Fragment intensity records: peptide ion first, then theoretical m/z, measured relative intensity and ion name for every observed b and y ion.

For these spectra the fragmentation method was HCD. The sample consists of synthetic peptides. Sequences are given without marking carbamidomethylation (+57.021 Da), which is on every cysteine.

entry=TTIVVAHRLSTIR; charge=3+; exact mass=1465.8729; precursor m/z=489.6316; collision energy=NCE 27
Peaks
203.103 16 b2;
288.203 1 y2;
316.187 4 b3;
373.238 2 y6^2+;
415.255 3 b4;
441.767 4 y7^2+;
476.283 1 y4;
477.286 15 y8^2+;
496.306 1 b9^2+;
526.820 45 y9^2+;
576.354 84 y10^2+;
589.367 1 y5;
632.896 100 y11^2+;
683.420 13 y12^2+;
722.420 1 b7

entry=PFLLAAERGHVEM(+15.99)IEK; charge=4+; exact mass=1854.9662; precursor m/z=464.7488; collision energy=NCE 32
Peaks
147.113 49 y1;
245.128 42 b2;
276.155 13 y2;
358.213 26 b3;
389.239 7 y3;
397.893 4 b11^3+;
440.907 20 b12^3+;
471.297 8 b4;
489.919 31 b13^3+;
500.261 19 y13^3+;
536.275 16 y4;
537.956 8 y14^3+;
542.334 4 b5;
546.801 30 b10^2+;
586.978 8 y15^3+;
596.335 5 b11^2+;
622.309 16 y10^2+;
657.827 34 y11^2+;
660.857 11 b12^2+;
665.317 17 y5;
693.346 100 y12^2+;
734.374 11 b13^2+;
749.888 95 y13^2+;
764.386 6 y6;
806.430 15 y14^2+

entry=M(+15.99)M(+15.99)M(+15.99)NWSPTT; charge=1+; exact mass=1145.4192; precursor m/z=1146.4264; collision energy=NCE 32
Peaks
221.113 3 y2;
295.078 100 b2;
318.166 34 y3;
405.198 10 y4;
442.113 40 b3;
556.156 81 b4;
742.236 50 b5;
829.268 14 b6

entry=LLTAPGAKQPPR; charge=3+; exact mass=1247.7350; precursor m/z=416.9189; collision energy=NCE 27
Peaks
175.119 4 y1;
227.175 14 b2;
328.223 1 b3;
369.224 9 y3;
425.748 100 y8^2+;
461.267 16 y9^2+;
497.283 5 y4;
511.791 74 y10^2+;
568.333 39 y11^2+;
696.415 2 y6;
753.437 4 y7;
850.489 9 y8

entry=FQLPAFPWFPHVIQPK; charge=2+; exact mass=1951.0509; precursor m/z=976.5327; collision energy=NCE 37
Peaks
147.113 7 y1;
244.166 23 y2;
276.134 100 b2;
372.224 5 y3;
389.218 10 b3;
485.308 8 y4;
557.308 2 b5;
576.322 2 y9^2+;
584.377 7 y5;
624.848 4 y10^2+;
704.377 2 b6;
721.436 7 y6;
818.488 47 y7;
965.557 14 y8;
1151.636 6 y9;
1248.689 36 y10;
1563.847 12 y13

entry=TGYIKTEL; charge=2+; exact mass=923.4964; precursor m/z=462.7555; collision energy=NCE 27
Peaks
132.102 39 y1;
159.076 62 b2;
261.145 2 y2;
322.140 42 b3;
332.687 1 b6^2+;
362.192 9 y3;
383.721 29 y6^2+;
397.208 6 b7^2+;
412.232 2 y7^2+;
435.224 7 b4;
490.287 71 y4;
563.319 8 b5;
603.371 100 y5;
664.366 10 b6;
766.435 76 y6;
793.409 31 b7;
823.456 61 y7

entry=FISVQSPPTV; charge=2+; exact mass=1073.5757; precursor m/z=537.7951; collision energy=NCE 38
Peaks
118.086 37 y1;
219.134 27 y2;
261.160 70 b2;
316.187 40 y3;
348.192 19 b3;
413.239 100 y4;
662.351 7 b6

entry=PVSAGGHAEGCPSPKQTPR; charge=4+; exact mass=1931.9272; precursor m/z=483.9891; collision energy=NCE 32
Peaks
175.119 7 y1;
197.128 15 b2;
272.172 3 y2;
284.160 3 b3;
303.653 8 b7^2+;
363.716 17 y6^2+;
373.219 3 y3;
455.759 13 y8^2+;
488.905 15 y13^3+;
501.278 13 y4;
507.912 5 y14^3+;
512.219 4 b11^2+;
520.912 3 b16^3+;
526.920 19 y15^3+;
550.599 16 y16^3+;
564.285 7 y10^2+;
579.609 100 y17^3+;
612.632 27 y18^3+;
628.806 12 y11^2+;
664.325 30 y12^2+;
726.426 26 y6;
789.876 10 y15^2+;
825.394 4 y16^2+;
868.910 5 y17^2+;
910.510 21 y8

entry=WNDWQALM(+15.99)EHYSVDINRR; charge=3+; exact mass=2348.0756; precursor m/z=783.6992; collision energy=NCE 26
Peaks
175.119 7 y1;
279.677 10 y4^2+;
301.130 30 b2;
416.156 31 b3;
430.241 11 y7^2+;
602.236 7 b4;
644.823 6 y10^2+;
718.341 33 y11^2+;
774.883 100 y12^2+;
810.402 84 y13^2+;
874.431 84 y14^2+;
967.471 59 y15^2+;
1024.984 80 y16^2+;
1082.005 35 y17^2+;
1087.989 19 b17^2+

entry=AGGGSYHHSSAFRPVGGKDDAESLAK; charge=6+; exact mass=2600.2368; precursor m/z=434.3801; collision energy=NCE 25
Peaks
129.066 65 b2;
147.113 100 y1;
209.637 4 y4^2+;
218.150 70 y2;
331.234 26 y3;
384.165 16 b8^2+;
418.266 98 y4;
530.614 54 y15^3+;
545.772 24 y11^2+;
547.309 62 y5;
554.293 69 y16^3+;
583.304 68 y17^3+;
612.315 71 y18^3+;
618.346 62 y6;
643.833 15 y13^2+;
658.001 57 y19^3+;
661.973 15 b20^3+;
703.687 12 y20^3+;
728.667 11 b22^3+;
733.373 22 y7;
757.677 10 b23^3+;
784.871 9 b16^2+;
848.400 25 y8

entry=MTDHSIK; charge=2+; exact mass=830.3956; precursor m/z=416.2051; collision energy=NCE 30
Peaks
147.113 27 y1;
233.095 8 b2;
260.197 5 y2;
300.161 5 y5^2+;
347.229 17 y3;
350.685 21 y6^2+;
484.288 34 y4;
485.181 4 b4;
572.213 12 b5;
599.315 46 y5;
685.297 4 b6;
700.362 100 y6

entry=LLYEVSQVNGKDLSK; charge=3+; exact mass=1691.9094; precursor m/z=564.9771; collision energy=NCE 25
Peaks
147.113 2 y1;
227.175 17 b2;
234.145 1 y2;
347.229 1 y3;
390.239 2 b3;
519.281 1 b4;
538.291 8 y10^2+;
587.825 13 y11^2+;
652.346 17 y12^2+;
733.878 100 y13^2+;
761.415 3 y7;
790.420 13 y14^2+;
860.484 2 y8;
988.542 1 y9;
1075.574 4 y10;
1174.643 1 y11

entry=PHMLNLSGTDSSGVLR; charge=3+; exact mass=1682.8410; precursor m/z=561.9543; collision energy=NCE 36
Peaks
175.119 26 y1;
235.119 64 b2;
288.203 11 y2;
297.147 11 b5^2+;
353.689 1 b6^2+;
366.159 18 b3;
387.271 7 y3;
397.205 2 b7^2+;
444.293 49 y4;
479.243 16 b4;
531.325 53 y5;
577.269 5 b11^2+;
593.286 60 b5;
618.357 100 y6;
706.370 28 b6;
733.384 68 y7;
793.403 6 b7;
834.432 18 y8;
850.424 8 b8;
891.453 53 y9;
978.485 23 y10

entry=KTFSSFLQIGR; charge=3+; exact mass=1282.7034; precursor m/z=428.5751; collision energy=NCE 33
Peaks
173.116 2 y3^2+;
175.119 23 y1;
230.150 2 b2;
232.140 43 y2;
237.145 1 y4^2+;
293.687 2 y5^2+;
345.224 77 y3;
377.218 4 b3;
406.221 1 b7^2+;
464.250 3 b4;
473.283 100 y4;
551.282 17 b5;
586.367 30 y5;
698.351 39 b6;
733.436 2 y6;
811.435 6 b7;
820.468 1 y7;
907.500 1 y8;
939.493 2 b8